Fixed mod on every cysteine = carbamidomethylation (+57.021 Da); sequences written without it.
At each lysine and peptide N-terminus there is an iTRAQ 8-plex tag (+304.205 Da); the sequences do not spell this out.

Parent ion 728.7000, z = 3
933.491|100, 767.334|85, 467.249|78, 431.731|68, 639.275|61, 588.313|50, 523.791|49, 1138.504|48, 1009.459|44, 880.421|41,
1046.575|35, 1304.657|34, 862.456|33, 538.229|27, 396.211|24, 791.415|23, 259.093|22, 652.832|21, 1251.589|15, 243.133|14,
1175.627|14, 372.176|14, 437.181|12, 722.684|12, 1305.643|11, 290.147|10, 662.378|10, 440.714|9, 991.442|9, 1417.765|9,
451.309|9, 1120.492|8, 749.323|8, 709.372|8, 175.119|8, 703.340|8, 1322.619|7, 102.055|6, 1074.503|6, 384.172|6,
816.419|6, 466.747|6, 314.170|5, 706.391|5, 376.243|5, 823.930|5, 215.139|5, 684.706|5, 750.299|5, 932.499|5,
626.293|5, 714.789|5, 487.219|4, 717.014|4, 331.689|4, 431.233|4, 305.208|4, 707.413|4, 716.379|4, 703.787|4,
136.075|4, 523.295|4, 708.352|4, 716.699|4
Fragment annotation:
  175.12 y1 +R
  290.15 y2 +D
  437.18 y3 +M[Oxidation]
  538.23 y4 +T
  639.28 y5 +T
  767.33 y6 +Q
  384.17 y6^2
  880.42 y7 +I
  440.71 y7^2
  1009.46 y8 +E
  1138.50 y9 +E
  1251.59 y10 +L
  626.29 y10^2
  1322.62 y11 +A
  376.24 b1 +A
  662.38 b4 +TNA
  791.42 b5 +E
  862.46 b6 +A
  933.49 b7 +A
  1046.58 b8 +L
  1175.63 b9 +E
  1304.66 b10 +E
  1417.77 b11 +I
  703.34 y6-64
  749.32 y6-18
  750.30 y6-17
  816.42 y7-64
  991.44 y8-18
  1074.50 y9-64
  1120.49 y9-18
  722.68 precursor-18^3
  215.14 int. LE-28
  243.13 int. LE
  259.09 int. EE
  314.17 int. ALE
  372.18 int. LEE
  102.06 E immonium
Sequence: ATNAEAALEEIQTTM[Oxidation]DR
Match confidence: high, 99%
Runners-up: none close
Chemical formula: C82[13C]7H150N25[15N]O35S | Mass error: +4.5 ppm | Backbone bonds with an ion: 14 of 16 | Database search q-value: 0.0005 | Protein match: Serine--tRNA ligase (PTTT1_LOCUS23093, A0A8J9X4W0) | Taxon: Phaeodactylum tricornutum

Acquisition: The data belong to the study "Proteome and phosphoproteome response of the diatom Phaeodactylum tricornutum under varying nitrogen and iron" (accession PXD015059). The sample was prepared from Phaeodactylum tricornutum. The proteins had been digested by trypsin. Recorded on LTQ Orbitrap Velos.